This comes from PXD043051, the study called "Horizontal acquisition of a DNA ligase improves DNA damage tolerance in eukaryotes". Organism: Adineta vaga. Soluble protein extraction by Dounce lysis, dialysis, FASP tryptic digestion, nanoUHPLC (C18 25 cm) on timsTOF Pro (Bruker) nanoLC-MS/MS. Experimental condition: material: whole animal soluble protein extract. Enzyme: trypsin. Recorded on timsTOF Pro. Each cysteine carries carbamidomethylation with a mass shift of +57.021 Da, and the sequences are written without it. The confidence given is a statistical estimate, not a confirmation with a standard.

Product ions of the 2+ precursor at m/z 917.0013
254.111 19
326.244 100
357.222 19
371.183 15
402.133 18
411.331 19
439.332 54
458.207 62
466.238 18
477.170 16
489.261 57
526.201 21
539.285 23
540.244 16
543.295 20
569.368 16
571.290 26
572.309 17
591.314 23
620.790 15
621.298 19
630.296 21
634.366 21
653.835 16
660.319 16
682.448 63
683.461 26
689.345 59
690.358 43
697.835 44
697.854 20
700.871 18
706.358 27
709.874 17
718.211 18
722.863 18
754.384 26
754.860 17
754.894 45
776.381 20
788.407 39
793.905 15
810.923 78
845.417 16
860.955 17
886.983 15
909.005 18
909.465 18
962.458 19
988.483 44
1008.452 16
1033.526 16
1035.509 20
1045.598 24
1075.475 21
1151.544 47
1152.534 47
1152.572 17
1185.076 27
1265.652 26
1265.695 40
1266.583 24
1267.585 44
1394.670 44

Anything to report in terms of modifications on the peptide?
No, none to report.

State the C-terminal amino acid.
R = arginine.

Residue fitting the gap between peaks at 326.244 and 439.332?
Taking the difference yields 113.088, in agreement with leucine or isoleucine (L/I), residue mass 113.084.

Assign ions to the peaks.
y(4) = 489.261, y(6) +AE = 689.345, y(7) +V = 788.407, y(9) +AE = 988.483, y(10) +Y = 1151.544, y(11) +D = 1266.583, y(12) +K = 1394.670, y(12)^2 = 697.835, y(13)^2 +L = 754.384, y(14)^2 +I = 810.923, b(3) +LVI = 326.244, b(4) +L = 439.332, b(6) +KD = 682.448, b(9) +YAE = 1045.598, a(4) = 411.331

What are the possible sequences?
1) LVILKDYAEVAEWGAR (0.99)

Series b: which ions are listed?
b3, b4, b6 and b9.

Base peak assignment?
The ion b(3) accounts for m/z 326.244: the first 3 residues (LVI), charge 1+.

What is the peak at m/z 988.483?
Peak m/z 988.483 -> y(9): the last 9 residues (AEVAEWGAR), charge 1+.

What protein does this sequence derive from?
Glucosamine-6-phosphate isomerase (XAT740_LOCUS24337, A0A814XE53, Adineta ricciae), residues 3 to 18; it is shared, with other genes numbering 2.